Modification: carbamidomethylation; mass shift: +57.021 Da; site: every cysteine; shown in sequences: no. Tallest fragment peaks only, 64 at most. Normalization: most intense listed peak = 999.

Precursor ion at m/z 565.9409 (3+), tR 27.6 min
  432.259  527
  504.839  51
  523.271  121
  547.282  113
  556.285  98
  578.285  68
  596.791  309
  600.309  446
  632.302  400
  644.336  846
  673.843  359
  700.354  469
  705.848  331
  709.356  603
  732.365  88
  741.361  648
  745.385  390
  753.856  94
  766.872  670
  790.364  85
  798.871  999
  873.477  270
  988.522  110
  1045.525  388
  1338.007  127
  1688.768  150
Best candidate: VDAFAM(ox)GDKTPDASVR
Estimated confidence: 0.99
PTMs: oxidation on M6
Elemental formula: C71H114N20O26S
Explained intensity: 88%
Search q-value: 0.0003
Observed mass: 1694.801 Da
Explained peaks:
  432.259  527 "y4"
  504.839  51 "n/a"
  523.271  121 "y10++"
  547.282  113 "y5"
  556.285  98 "n/a"
  578.285  68 "n/a"
  596.791  309 "y11++"
  600.309  446 "y12-CH4SO++"
  632.302  400 "y12++"
  644.336  846 "y6"
  673.843  359 "y13-CH4SO++"
  700.354  469 "n/a"
  705.848  331 "y13++"
  709.356  603 "y14-CH4SO++"
  732.365  88 "y14-H2O++"
  741.361  648 "y14++"
  745.385  390 "y7"
  753.856  94 "n/a"
  766.872  670 "y15-CH4SO++"
  790.364  85 "y15-NH3++"
  798.871  999 "y15++"
  873.477  270 "y8"
  988.522  110 "y9"
  1045.525  388 "y10"
  1338.007  127 "n/a"
  1688.768  150 "n/a"

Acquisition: Taxon: Arabidopsis thaliana. The protein sample was treated with trypsin for digestion. The measurements were made on Q Exactive.